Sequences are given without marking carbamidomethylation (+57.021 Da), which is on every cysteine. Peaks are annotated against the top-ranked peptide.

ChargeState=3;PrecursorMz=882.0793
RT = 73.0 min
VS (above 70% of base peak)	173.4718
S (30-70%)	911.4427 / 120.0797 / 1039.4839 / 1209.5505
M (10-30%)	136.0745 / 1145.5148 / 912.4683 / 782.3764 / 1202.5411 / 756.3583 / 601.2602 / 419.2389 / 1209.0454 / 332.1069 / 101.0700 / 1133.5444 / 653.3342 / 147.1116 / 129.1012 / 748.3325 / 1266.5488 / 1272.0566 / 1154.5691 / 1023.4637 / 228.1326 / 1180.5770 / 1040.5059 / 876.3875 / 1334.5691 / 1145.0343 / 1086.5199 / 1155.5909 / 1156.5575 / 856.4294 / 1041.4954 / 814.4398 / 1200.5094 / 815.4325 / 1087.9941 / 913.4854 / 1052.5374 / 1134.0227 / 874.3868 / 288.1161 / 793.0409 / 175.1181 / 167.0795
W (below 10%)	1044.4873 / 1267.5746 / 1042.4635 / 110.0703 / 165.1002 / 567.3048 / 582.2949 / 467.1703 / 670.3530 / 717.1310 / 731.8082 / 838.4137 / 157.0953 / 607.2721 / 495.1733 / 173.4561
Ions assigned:
ion	m/z
imm F	120.0797
y8+	1039.4839
y19++ iso1	1209.5505
imm Y	136.0745
y6+	782.3764
y9+	1202.5411
y3+	419.2389
y19++	1209.0454
imm Q	101.0700
y5+	653.3342
y16++	1023.4637
b2+	228.1326
b10+	1180.5770
prec-NH3+++	876.3875
y18++	1145.0343
b7+	856.4294
y17++	1087.9941
b9+	1052.5374
y1+	175.1181
b10-NH3++	582.2949
b7-H2O+	838.4137
Best candidate: INQNETRPVQMMYQEESFPFR
Confidence: firm
Formula: C115H174N32O36S2
Calculated monoisotopic mass: 2643.2210 Da
Error: -1.9 ppm
Cleavages seen: 13 of 20
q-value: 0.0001
Source protein: Leukocyte elastase inhibitor (ROHU_020621, A0A498NBE7)
Order not shown by the fragments: I1-N2, T6-R7, P8-V9, Q14-E15, S17-F18, P19-F20

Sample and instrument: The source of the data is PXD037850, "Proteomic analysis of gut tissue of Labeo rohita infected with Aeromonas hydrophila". Organism: Labeo rohita. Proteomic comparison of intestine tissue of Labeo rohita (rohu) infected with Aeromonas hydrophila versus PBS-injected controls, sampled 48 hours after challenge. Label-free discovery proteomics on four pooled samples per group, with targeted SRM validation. Sample conditions: material: intestine tissue; treatment: vehicle (PBS injection); time: 48 hours post infection. The enzyme used for digestion was trypsin. The fragmentation method was HCD, and the measurements were made on Orbitrap Fusion.